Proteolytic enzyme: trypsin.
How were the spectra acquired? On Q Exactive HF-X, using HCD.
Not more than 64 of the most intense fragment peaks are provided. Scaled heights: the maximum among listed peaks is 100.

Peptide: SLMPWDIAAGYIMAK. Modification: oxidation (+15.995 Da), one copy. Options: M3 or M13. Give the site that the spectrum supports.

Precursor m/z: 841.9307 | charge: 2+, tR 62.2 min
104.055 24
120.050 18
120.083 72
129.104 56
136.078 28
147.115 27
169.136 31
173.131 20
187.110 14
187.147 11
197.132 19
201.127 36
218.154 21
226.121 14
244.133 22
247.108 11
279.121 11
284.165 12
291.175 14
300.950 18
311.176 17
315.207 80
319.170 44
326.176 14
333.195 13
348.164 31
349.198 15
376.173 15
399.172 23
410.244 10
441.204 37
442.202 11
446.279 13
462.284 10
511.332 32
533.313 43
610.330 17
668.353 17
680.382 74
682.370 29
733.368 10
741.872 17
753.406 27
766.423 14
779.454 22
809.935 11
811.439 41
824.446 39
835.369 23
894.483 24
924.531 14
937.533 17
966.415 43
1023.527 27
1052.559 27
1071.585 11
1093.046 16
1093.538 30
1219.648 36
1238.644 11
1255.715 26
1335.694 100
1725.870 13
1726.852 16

Modified at M3: SLM(+15.99)PWDIAAGYIMAK. Localization to M3 is in line with y6 at 682.370, y8 at 824.446 and y12 at 1335.694; localization to M13 is not.

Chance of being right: 0.99
Annotation:
Imm-M 104.055
y1-H2O 129.104
Imm-Y 136.078
y1 147.115
a2 173.131
b2 201.127
y2 218.154
b3-CH4SO 284.165
b3 348.164
y3 349.198
PWD internal 399.172
y4 462.284
y12^2 668.353
y6 682.370
y13^2 741.872
y7 753.406
precursor-CH4SO^2 809.935
y8 824.446
y9 937.533
y10 1052.559
y11 1238.644
y12 1335.694